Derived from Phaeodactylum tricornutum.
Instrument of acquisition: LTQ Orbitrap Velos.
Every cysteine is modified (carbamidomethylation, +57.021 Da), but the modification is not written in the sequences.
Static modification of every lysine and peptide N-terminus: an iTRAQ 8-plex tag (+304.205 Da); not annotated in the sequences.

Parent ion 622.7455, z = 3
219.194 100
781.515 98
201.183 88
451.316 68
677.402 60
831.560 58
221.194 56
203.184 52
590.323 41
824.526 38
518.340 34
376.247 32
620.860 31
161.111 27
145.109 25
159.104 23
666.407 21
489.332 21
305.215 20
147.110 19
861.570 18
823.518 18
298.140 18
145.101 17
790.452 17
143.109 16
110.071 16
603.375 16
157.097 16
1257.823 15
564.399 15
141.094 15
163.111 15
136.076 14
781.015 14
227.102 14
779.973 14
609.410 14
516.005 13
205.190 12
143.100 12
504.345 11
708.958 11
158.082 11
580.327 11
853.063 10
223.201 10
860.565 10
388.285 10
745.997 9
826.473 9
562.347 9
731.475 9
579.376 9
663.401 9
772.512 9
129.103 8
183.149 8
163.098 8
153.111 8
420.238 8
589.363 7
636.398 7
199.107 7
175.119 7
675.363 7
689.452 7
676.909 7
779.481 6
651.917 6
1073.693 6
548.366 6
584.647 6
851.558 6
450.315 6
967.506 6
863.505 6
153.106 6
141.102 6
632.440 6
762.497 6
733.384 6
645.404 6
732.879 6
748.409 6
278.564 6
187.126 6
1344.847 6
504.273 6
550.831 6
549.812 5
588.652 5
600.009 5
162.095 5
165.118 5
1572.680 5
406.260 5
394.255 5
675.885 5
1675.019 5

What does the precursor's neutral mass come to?
1865.215 Da, calculated as (m/z − 1.00728) × 3.

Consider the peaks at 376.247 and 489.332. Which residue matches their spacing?
Measured gap 113.085 versus residue mass 113.084: a match to leucine or isoleucine (L/I).

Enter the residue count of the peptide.
Its length is 9 residues.

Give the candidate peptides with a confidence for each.
- AINKPIGIK	0.99

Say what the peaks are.
y1 +K (451.316), y2 +I (564.399), y5 +PIG (831.560), y6(2+) +K (632.440), y7(2+) +N (689.452), y8(2+) +I (745.997), b1 +A (376.247), b2 +I (489.332), b3 +N (603.375), b4(2+) +K (518.340), b7(2+) +PIG (651.917), cleaved tag (305.215)

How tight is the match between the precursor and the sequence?
m/z calculated: 622.7483. Resulting error: -4.5 ppm.